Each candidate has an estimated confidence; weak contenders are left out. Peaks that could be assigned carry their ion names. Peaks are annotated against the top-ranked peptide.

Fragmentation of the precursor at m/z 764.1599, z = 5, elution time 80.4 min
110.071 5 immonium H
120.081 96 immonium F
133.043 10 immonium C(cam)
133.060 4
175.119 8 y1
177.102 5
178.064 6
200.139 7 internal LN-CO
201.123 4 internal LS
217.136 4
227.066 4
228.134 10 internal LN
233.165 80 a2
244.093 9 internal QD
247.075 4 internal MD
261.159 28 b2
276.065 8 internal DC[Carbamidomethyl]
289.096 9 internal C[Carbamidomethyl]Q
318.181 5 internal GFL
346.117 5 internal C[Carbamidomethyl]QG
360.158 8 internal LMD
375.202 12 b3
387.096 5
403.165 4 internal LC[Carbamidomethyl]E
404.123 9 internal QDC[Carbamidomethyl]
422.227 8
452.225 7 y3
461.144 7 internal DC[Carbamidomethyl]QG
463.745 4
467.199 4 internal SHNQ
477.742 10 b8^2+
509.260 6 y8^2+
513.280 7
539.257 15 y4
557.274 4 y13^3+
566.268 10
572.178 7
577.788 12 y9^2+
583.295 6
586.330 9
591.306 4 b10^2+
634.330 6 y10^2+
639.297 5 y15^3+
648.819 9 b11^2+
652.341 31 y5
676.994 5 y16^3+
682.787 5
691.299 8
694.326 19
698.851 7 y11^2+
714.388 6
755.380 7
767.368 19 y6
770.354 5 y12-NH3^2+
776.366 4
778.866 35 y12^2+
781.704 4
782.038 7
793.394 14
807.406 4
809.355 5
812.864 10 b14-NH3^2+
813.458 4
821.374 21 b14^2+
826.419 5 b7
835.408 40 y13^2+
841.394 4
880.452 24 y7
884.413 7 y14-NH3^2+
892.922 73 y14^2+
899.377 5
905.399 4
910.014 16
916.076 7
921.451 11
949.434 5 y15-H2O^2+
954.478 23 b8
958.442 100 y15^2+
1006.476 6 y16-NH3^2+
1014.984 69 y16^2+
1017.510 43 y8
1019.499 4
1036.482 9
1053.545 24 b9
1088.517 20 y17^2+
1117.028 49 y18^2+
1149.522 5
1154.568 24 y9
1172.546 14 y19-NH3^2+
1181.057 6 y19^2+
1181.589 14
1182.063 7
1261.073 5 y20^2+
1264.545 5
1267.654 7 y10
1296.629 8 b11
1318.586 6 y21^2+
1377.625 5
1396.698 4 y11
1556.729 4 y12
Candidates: {"FLNLSHNQVQDC[Carbamidomethyl]QGFLMDLC[Carbamidomethyl]ELHHLDISYNR": "99%"}
Modified residues: carbamidomethylation on C12 and carbamidomethylation on C20 | Chemical formula: C165H250N48O51S3 | Calculated mass: 3815.7607 Da | Precursor mass error: +0.6 ppm | Bond coverage: 25 of 30 | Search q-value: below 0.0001 | Protein match: Serine/threonine-protein kinase 11-interacting protein (STK11IP, Q8N1F8) | Organism: Homo sapiens | Neutral mass: 3815.763 Da | Order not shown by the fragments: F1-L2, L4-N7, Y29-N30

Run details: Sample source (organism): Homo sapiens. Sample details: strain: U2OS; material: cells; genotype: overexpression of TMEM55B-GFP; extract: GFP immunoprecipitation, gel bands. Proteins were subjected to digestion with trypsin. Run on Orbitrap Fusion Lumos, fragmented with HCD.